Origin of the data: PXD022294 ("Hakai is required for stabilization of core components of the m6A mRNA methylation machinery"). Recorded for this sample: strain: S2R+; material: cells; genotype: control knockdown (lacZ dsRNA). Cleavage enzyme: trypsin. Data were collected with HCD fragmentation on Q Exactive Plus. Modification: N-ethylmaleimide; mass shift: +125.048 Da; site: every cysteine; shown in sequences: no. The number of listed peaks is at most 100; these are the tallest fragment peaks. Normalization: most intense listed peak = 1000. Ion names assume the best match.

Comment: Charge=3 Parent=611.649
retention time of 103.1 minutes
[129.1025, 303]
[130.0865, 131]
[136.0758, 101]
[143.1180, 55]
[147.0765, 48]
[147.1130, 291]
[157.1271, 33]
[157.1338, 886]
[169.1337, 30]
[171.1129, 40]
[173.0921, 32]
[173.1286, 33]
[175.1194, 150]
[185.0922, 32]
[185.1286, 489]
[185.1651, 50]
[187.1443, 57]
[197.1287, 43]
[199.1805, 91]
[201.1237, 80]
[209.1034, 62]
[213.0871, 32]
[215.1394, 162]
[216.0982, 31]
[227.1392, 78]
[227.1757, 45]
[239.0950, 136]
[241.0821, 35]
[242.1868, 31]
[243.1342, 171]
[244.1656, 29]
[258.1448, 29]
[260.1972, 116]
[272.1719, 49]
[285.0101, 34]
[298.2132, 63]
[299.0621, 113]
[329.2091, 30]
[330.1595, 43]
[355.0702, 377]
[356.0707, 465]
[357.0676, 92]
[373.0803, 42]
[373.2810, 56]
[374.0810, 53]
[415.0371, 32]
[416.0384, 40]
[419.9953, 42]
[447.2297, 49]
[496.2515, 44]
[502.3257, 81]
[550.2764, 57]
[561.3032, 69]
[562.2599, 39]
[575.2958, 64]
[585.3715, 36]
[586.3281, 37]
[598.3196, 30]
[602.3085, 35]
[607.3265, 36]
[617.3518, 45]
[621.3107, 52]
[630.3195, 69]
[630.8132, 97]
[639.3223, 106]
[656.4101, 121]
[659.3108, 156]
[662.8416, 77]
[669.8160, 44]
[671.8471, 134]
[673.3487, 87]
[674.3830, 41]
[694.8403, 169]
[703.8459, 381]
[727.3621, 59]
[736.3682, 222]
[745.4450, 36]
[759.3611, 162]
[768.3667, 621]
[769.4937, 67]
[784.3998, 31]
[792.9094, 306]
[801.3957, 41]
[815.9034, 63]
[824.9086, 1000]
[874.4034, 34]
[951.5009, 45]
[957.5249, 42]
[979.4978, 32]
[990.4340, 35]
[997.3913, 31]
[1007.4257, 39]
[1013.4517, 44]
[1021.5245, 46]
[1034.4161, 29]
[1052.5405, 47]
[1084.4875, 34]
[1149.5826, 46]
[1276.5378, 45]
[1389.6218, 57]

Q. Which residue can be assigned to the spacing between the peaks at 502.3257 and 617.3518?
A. The distance between the peaks is 115.0261, which fits the residue mass of aspartate (D), 115.0269.

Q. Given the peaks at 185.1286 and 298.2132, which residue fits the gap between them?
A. Peak-to-peak difference 113.0846; matches leucine or isoleucine (L/I), residue mass 113.0841.

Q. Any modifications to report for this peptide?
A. Yes. The peptide carries the following: oxidation on M8.

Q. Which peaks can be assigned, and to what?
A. 824.9086: y13++; 157.1338: a2+; 768.3667: y12++; 185.1286: b2+; 703.8459: y11++; 792.9094: y13-CH4SO++; 129.1025: y1-H2O+; 147.1130: y1+; 736.3682: y12-CH4SO++; 243.1342: LE internal; 694.8403: y11-H2O++; 759.3611: y12-H2O++; 215.1394: LE-CO internal; 671.8471: y11-CH4SO++; 130.0865: y1-NH3+; 260.1972: y2+; 639.3223: y10++; 630.8132: y10-NH3++; 199.1805: LL-CO internal; 502.3257: y4+; 630.3195: y10-H2O++; 575.2958: y9++; 298.2132: b3+; 815.9034: y13-H2O++; 550.2764: y13+++; 187.1443: y3++; 373.2810: y3+; 1021.5245: y8+; 1149.5826: y9+; 227.1757: LL internal; 617.3518: y5+; 957.5249: y8-CH4SO+; 745.4450: y6+; 607.3265: y10-CH4SO++; 242.1868: y2-H2O+; 258.1448: EK internal

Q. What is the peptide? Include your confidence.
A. ALLEEQQM(ox)EKDELIK
Estimated confidence: secure, 99%